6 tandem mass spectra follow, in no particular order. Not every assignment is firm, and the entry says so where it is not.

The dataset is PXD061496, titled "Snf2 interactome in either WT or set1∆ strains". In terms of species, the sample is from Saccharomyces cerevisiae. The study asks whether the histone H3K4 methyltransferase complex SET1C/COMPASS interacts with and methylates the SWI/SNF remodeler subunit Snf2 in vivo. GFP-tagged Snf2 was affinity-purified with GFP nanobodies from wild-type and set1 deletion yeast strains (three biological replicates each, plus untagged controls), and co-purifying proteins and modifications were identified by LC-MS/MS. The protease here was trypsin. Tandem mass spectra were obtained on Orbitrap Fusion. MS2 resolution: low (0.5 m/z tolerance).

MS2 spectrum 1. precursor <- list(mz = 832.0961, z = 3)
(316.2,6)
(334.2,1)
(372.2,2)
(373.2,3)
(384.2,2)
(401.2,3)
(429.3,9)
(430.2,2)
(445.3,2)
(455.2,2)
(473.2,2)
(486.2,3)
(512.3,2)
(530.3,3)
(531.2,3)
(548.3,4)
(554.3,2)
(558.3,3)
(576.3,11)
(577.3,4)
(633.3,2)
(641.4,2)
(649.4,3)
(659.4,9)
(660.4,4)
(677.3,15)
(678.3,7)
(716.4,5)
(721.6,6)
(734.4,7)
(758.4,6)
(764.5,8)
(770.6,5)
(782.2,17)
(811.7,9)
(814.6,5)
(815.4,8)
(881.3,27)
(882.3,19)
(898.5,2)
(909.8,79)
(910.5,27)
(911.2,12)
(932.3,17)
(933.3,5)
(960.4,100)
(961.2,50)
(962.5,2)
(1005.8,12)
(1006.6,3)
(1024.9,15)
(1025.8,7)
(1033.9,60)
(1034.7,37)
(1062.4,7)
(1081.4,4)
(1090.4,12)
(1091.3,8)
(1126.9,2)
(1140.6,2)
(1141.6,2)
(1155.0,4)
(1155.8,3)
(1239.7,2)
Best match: GEELFTGVVPILVELD[Carbamidomethyl]GDVNGHK 30% or GEELFTGVVPILVELDGD[Carbamidomethyl]VNGHK 25% or GEELFTGVVPILVELDGDVNGH[Carbamidomethyl]K 10% or GEELFTGVVPILVE[Carbamidomethyl]LDGDVNGHK 10%
Ion assignments (top candidate): y18²⁺ 960.4; y17²⁺ 909.8; y19²⁺ 1033.9; y16²⁺ or y8-NH3 881.3; y14²⁺ 782.2; b6 677.3; y19-H2O²⁺ or y19-NH3²⁺ 1024.9; y20²⁺ 1090.4; b5 576.3; b4 429.3; b6-H2O 659.4; b8-H2O 815.4; b7 734.4; b6 iso1 678.3; b3 316.2; b7-H2O 716.4; b5 iso1 577.3; a5 548.3; b6-H2O iso1 660.4; b5-H2O 558.3; a4 401.2; y10 1140.6; y8 898.5; y10 iso1 1141.6; y5 554.3; y11 1239.7; b4 iso1 430.2; y4 455.2

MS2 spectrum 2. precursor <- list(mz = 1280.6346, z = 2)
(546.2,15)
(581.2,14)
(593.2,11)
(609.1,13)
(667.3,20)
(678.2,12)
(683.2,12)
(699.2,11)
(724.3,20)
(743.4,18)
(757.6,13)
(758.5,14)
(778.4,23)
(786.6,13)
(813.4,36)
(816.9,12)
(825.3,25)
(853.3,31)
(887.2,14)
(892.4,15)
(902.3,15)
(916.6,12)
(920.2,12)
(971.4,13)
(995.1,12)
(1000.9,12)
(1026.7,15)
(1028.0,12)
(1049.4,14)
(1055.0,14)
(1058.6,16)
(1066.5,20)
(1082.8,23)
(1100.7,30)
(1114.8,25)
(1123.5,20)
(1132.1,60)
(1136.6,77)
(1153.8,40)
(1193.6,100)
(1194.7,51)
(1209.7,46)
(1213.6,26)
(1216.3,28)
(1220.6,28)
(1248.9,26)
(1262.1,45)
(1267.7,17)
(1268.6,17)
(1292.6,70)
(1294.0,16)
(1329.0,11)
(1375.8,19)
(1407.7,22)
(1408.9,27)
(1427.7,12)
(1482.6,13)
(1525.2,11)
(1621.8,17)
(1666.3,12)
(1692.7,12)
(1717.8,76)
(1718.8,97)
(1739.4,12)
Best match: TPVPSTLM[Oxidation]PGGVDVGPSVE[Carbamidomethyl]SYELR 20% or TPVPSTLM[Oxidation]PGGVDVGPSVESYE[Carbamidomethyl]LR 20%
Ion assignments (top candidate): y10 1193.6; y16 iso1 1718.8; y9 1136.6; y16 1717.8; y11 1292.6; y21²⁺ 1132.1; y10 iso1 1194.7; b12 1153.8; y6 853.3; b8-H2O 825.3; y12 1407.7; y5 667.3; b13 1268.6; b7-H2O 678.2

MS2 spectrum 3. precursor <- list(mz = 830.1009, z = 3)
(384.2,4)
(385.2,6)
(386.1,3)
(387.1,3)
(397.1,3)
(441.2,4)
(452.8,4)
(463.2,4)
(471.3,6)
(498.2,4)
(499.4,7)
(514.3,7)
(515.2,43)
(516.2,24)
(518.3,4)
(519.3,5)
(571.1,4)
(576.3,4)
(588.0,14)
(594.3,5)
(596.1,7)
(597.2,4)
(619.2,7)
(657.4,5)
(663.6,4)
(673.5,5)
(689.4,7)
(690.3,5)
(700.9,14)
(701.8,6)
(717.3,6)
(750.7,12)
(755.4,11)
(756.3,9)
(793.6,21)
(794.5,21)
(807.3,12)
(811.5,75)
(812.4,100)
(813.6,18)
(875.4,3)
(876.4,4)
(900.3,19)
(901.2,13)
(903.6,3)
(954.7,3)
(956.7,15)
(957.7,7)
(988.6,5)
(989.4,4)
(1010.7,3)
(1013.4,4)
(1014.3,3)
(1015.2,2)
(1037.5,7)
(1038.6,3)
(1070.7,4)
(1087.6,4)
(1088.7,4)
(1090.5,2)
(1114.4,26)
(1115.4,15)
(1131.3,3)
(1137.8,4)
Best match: FISDLLWLVLIHPENFTC[Carbamidomethyl]NR with an M+1 precursor 99%
Molecular formula: C116H175N29O30S
Species: Saccharomyces cerevisiae
Order not shown by the fragments: F1-I2, S3-D4, P13-E14, N15-R20
Ion assignments: y6 811.5; y18²⁺ 1114.4; y14²⁺ 900.3; y15²⁺ 956.7; y11²⁺ 700.9; y9²⁺ 588.0; y12²⁺ 750.7; y13²⁺ 807.3; b6 689.4; y8 1037.5; b8 988.6; b9 1087.6; b4 463.2; b5 576.3; b8 iso1 989.4; b7 875.4; y8 iso1 1038.6

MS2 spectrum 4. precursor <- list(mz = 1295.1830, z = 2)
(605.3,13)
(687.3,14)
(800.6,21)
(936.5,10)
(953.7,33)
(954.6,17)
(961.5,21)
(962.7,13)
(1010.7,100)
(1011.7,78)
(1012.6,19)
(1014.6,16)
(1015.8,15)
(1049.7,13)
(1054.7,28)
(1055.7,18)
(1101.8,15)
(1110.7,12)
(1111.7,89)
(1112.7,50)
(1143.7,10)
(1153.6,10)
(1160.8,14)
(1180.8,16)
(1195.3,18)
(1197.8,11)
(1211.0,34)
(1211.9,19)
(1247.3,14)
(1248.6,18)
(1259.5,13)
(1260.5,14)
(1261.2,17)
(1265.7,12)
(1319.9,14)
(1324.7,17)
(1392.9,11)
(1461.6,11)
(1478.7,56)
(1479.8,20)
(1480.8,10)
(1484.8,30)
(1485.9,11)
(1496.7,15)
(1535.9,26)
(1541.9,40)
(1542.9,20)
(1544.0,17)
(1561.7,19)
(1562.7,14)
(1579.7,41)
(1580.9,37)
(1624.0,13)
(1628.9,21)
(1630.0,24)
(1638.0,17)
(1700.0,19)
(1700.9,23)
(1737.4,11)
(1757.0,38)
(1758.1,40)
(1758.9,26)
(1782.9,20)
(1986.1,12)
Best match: SSAFVIDIGASGC[Carbamidomethyl]NVTPIID[Carbamidomethyl]GIVVK 65%
Ion assignments: y9 1010.7; y10 1111.7; y9 iso1 1011.7; b15 1478.7; y10 iso1 1112.7; b16 1579.7; y14 1541.9; y17 iso1 1758.1; y17 1757.0; b16 iso1 1580.9; y13 1484.8; y15 iso1 1630.0; y16 iso1 1700.9; b10 961.5; y15 1628.9; y7 800.6; b15 iso1 1479.8; y14 iso1 1542.9; y16 1700.0; y12 1324.7; y6 687.3; b10 iso1 962.7; b6 605.3; y20²⁺ 1049.7; b13 1265.7; b15-NH3 1461.6; y13 iso1 1485.9

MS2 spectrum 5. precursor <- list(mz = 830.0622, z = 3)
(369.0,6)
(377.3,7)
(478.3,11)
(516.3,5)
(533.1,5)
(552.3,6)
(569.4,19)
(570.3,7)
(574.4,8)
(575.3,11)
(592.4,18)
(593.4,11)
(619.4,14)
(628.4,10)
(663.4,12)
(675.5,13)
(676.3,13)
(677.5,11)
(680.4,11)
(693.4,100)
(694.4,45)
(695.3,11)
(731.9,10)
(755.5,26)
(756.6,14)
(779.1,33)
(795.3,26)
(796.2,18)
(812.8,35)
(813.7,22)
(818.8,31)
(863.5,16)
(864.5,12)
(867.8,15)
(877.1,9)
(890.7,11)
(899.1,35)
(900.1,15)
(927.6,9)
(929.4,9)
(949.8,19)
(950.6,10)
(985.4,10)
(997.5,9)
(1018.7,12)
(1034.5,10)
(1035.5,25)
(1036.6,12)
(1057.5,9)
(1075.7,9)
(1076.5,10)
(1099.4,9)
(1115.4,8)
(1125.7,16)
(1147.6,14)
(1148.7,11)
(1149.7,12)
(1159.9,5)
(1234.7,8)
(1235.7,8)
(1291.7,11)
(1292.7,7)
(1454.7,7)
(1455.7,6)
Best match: IPSASIWGN[Deamidated]GYSGYGNGITNTTTR 90%
Molecular formula: C108H162N30O38
Species: Saccharomyces cerevisiae
Order not shown by the fragments: I1-I6, G8-N9, G10-Y11, G15-N16, G17-I18, T22-R24
Ion assignments: y6 693.4; y6 iso1 694.4; b7 755.5; b6 569.4; y5 592.4; y8 863.5; y17²⁺ 867.8; b11 1147.6; y6-H2O 675.5; y4 478.3; y5-NH3 575.3; b13 1291.7; b11 iso1 1148.7; y10 1034.5; b9 927.6; y5-H2O or b11²⁺ 574.4; b12 1234.7; b13 iso1 1292.7; b6 iso1 570.3; y3 377.3; b14 1454.7; b14 iso1 1455.7

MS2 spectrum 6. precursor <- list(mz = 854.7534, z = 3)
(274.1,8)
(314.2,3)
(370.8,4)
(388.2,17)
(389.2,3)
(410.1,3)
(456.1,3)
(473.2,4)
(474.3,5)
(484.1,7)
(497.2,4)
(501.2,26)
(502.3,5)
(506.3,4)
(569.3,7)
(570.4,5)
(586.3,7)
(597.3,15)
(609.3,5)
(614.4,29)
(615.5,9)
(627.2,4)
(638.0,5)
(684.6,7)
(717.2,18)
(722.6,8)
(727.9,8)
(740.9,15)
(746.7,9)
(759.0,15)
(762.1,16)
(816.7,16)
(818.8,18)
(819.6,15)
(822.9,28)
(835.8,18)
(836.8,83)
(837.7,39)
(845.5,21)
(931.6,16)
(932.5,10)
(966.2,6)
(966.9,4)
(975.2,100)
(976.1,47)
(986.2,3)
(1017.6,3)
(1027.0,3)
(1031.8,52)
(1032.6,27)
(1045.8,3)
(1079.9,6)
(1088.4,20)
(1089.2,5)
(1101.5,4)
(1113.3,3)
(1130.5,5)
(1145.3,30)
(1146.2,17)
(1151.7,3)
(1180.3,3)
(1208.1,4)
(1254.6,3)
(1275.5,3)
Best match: C[Carbamidomethyl]LNLISDSNINNSSVAEKEE[Carbamidomethyl]IR 25% or C[Carbamidomethyl]LNLISDSNINNSSVAEKE[Carbamidomethyl]EIR 5%
Ion assignments (top candidate): y17²⁺ 975.2; y18²⁺ 1031.8; y20²⁺ 1145.3; b5 614.4; b4 501.2; y19²⁺ 1088.4; y12²⁺ 717.2; b3 388.2; y7 or y16²⁺ 931.6; b15²⁺ 816.7; b5-NH3 597.3; b5 iso1 615.5; b2 274.1; y3 474.3; b10 1130.5; b4 iso1 502.3; a4 473.2; b3 iso1 389.2; b9 1017.6